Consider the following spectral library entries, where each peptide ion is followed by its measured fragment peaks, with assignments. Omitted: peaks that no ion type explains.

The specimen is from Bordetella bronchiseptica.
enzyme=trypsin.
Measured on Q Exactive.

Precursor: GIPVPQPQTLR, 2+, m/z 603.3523
-----
101.071[11%] "Imm-Q"
112.087[5%] "Imm-R-NH3"
143.118[37%] "a2"
158.092[18%] "y1-NH3"
169.133[77%] "int PV-CO"
171.112[14%] "b2"
175.119[35%] "y1"
187.144[8%] "int TL-CO"
197.128[24%] "int PV"
198.124[13%] "int PQ-CO"
215.139[7%] "int TL"
226.118[55%] "int PQ"
268.165[18%] "b3"
362.710[5%] "y6-H2O 2+"
420.241[9%] "y7 2+"
597.328[6%] "y5-NH3"
614.360[73%] "y5"
742.419[6%] "y6"
839.472[100%] "y7"
1035.594[14%] "y9"
-----
Conf.: 99%

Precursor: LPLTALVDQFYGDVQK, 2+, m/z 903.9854
-----
120.081[35%] "Imm-F"
129.102[15%] "y1-H2O"
136.076[17%] "Imm-Y"
147.113[11%] "y1"
183.149[83%] "a2"
211.144[100%] "b2"
215.139[10%] "int LT"
228.134[14%] "int VQ"
244.093[11%] "int DQ"
257.161[15%] "y2-H2O"
258.145[24%] "y2-NH3"
268.165[17%] "int LTA-H2O"
275.171[18%] "y2"
286.176[15%] "int LTA"
294.181[30%] "int PLT-H2O"
312.191[35%] "int PLT"
324.228[13%] "b3"
374.240[18%] "y3"
383.229[36%] "int PLTA"
407.265[12%] "b4-H2O"
425.275[14%] "b4"
468.318[19%] "a5"
478.303[17%] "b5-H2O"
496.313[36%] "b5"
546.289[31%] "y5"
595.382[10%] "int PLTALV"
709.353[27%] "y6"
856.420[15%] "y7"
967.453[12%] "y8-NH3"
984.479[10%] "y8"
1099.504[31%] "y9"
1198.576[25%] "y10"
1311.658[19%] "y11"
1382.697[15%] "y12"
1483.750[17%] "y13"
-----
Conf.: 99%

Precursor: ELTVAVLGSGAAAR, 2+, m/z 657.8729
-----
101.072[15%] "int GA-CO"
102.055[17%] "a1"
129.066[10%] "int GA"
143.118[14%] "int VA-CO"
158.092[13%] "y1-NH3"
171.113[18%] "int VA"
173.129[22%] "int TV-CO"
175.119[43%] "y1"
183.113[9%] "int TV-H2O"
201.123[20%] "int TV"
215.140[47%] "a2"
225.123[21%] "b2-H2O"
243.133[29%] "b2"
246.157[16%] "y2"
272.160[16%] "int TVA"
326.172[37%] "b3-H2O"
344.182[18%] "b3"
425.241[21%] "b4-H2O"
445.253[9%] "y5"
496.277[18%] "b5-H2O"
514.283[11%] "b5"
532.283[13%] "y6"
589.306[100%] "y7"
702.391[73%] "y8"
801.462[48%] "y9"
872.496[74%] "y10"
1072.604[13%] "y12"
-----
Conf.: 99%

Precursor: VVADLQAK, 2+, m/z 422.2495
-----
101.071[11%] "Imm-Q"
129.102[22%] "y1-H2O"
130.086[7%] "y1-NH3"
147.112[9%] "y1"
159.076[9%] "int AD-CO"
171.149[100%] "a2"
187.071[7%] "int AD"
199.144[21%] "b2"
201.124[8%] "y2-NH3"
218.150[15%] "y2"
242.150[14%] "int LQ"
286.139[5%] "int VAD"
300.155[10%] "int ADL"
328.198[7%] "y3-H2O"
329.181[11%] "y3-NH3"
346.209[8%] "y3"
357.176[6%] "int DLQ"
428.213[10%] "int ADLQ"
459.292[18%] "y4"
574.319[8%] "y5"
645.355[50%] "y6"
744.424[11%] "y7"
-----
Conf.: 99%

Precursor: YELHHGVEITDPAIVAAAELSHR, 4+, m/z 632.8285
-----
102.055[39%] "Imm-E"
110.072[43%] "Imm-H"
129.102[28%] "int GV-CO"
136.076[100%] "Imm-Y"
141.102[26%] "int PA-CO"
157.097[33%] "int GV"
169.097[54%] "int PA"
175.119[57%] "y1"
201.123[59%] "int LS"
229.118[66%] "int VE"
265.119[32%] "a2"
282.181[30%] "int PAI"
293.114[25%] "b2"
399.208[29%] "y3"
512.295[39%] "y4"
641.340[34%] "y5"
647.808[42%] "b11 2+"
712.374[63%] "y6"
731.853[29%] "b13 2+"
783.411[74%] "y7"
854.449[99%] "y8"
953.517[53%] "y9"
965.450[25%] "b8"
1294.610[24%] "b11"
-----
Conf.: 99%